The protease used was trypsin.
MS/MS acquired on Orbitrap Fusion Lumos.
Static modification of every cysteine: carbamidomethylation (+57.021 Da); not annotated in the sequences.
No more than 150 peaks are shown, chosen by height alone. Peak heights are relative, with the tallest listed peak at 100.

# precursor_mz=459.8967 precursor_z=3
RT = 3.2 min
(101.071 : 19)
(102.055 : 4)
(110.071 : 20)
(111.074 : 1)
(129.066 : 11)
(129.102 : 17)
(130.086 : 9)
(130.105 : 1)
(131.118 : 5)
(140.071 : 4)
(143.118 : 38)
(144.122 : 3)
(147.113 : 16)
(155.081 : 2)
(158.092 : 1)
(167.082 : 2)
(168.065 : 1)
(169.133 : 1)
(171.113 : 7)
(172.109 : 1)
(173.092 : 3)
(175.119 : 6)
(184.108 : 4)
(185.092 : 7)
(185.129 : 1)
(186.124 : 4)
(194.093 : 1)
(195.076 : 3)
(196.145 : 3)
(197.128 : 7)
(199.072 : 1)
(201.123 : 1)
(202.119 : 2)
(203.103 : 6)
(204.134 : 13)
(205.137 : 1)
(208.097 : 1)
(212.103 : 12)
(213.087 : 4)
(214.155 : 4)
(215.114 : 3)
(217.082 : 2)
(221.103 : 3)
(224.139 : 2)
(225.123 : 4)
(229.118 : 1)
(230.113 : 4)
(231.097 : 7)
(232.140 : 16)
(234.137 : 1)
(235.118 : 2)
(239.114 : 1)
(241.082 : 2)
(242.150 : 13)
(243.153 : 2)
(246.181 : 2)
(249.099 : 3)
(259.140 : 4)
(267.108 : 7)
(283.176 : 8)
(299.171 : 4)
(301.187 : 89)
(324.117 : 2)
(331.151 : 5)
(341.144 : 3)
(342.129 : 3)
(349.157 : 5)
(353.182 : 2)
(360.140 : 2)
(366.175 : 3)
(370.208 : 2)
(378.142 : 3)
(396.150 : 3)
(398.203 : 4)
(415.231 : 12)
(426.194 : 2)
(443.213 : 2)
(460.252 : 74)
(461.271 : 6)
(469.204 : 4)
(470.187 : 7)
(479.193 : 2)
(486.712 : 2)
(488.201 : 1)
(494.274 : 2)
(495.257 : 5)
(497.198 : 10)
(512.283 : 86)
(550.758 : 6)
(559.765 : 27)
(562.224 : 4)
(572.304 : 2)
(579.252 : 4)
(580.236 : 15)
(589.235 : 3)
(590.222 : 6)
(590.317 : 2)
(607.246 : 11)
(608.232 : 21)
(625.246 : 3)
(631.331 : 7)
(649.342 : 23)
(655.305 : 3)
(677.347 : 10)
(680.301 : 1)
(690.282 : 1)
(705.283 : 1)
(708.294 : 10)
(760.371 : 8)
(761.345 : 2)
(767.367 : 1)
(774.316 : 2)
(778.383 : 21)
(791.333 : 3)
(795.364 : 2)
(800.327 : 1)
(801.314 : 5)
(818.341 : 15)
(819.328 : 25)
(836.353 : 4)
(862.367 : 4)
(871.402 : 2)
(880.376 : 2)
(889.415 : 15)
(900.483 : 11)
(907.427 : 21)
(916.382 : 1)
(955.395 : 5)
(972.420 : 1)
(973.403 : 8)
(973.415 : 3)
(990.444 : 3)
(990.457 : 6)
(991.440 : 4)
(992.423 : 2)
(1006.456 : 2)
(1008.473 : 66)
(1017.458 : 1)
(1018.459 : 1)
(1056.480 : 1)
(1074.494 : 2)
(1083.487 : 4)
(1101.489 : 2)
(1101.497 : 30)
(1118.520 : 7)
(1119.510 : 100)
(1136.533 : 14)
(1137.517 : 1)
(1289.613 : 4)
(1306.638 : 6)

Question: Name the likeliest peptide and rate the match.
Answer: AGIQTEEHPNPGK
Reliability: 0.99
Could also be: -

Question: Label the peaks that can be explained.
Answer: 1119.510 y10-NH3, 301.187 y3, 512.283 y5, 1008.473 y9, 143.118 int. GI-CO, 559.765 y10-H2O 2+, 649.342 y6, 907.427 y8, 778.383 y7, 110.071 immonium H, 101.071 a2, 129.102 y1-H2O, 147.113 y1, 889.415 y8-H2O, 1136.533 y10, 204.134 y2, 242.150 b3, 212.103 int. PN, 415.231 y4, 129.066 b2, 497.198 int. TEEH, 130.086 y1-NH3, 760.371 y7-H2O, 283.176 y3-H2O, 231.097 int. TE, 171.113 int. GI, 1118.520 y10-H2O, 267.108 int. EH, 990.457 y9-H2O, 203.103 int. TE-CO, 1306.638 y12, 495.257 y5-NH3, 213.087 int. TE-H2O, 102.055 immonium E, 214.155 a3, 299.171 int. GIQ, 398.203 y4-NH3, 230.113 int. QT, 186.124 y2-H2O, 184.108 int. PN-CO, 991.440 y9-NH3, 1289.613 y12-NH3, 342.129 int. TEE-H2O, 249.099 int. EH-H2O, 396.150 int. EEH, 378.142 int. EEH-H2O, 144.122 int. GI-CO M+1, 366.175 int. PNPG, 360.140 int. TEE, 202.119 int. QT-CO, 224.139 b3-H2O, 155.081 int. PG, 243.153 b3 M+1, 370.208 b4, 353.182 b4-NH3, 235.118 int. HP, 488.201 int. QTEE, 205.137 y2 M+1, 130.105 y1-H2O M+1, 239.114 int. EH-CO, 111.074 immonium H M+1

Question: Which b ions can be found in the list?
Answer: b2, b3 and b4.

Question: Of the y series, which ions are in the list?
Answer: y1, y2, y3, y4, y5, y6, y7, y8, y9, y10 and y12.

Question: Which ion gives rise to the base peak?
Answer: m/z 1119.510 is assigned as y10-NH3, that is, the last 10 residues (QTEEHPNPGK), charge 1+ after loss of ammonia.